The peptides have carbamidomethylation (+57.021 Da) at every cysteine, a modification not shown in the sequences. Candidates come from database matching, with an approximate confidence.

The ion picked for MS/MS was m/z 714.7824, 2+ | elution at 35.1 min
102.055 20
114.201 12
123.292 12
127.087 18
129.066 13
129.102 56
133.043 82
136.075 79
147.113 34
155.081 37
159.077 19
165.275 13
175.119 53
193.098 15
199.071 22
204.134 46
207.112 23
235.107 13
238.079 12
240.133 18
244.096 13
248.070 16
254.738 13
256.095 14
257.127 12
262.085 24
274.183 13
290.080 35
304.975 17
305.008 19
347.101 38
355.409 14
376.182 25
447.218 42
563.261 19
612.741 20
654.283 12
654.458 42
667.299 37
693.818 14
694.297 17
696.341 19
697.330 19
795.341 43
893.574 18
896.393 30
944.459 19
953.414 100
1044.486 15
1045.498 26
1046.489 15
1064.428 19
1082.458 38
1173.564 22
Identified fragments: {"102.055": "imm. E", "133.043": "imm. C(cam)", "159.077": "a2+", "175.119": "y1+", "274.183": "y2+", "347.101": "b3+", "563.261": "y4+", "612.741": "y10-H2O++", "694.297": "y5+", "795.341": "y6+", "896.393": "y7+", "953.414": "y8+", "1082.458": "y9+"}
Sequences that fit:
- DACEGTTMCEVR (confidence 99%)
Mass error: +1.6 ppm
Cleavages seen: 8 of 11
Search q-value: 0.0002
Measured neutral mass: 1427.550 Da
Residues whose order the peaks leave open: D1-C3, C9-E10

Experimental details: Cleaved with trypsin. Data were collected with HCD fragmentation on Q Exactive HF-X.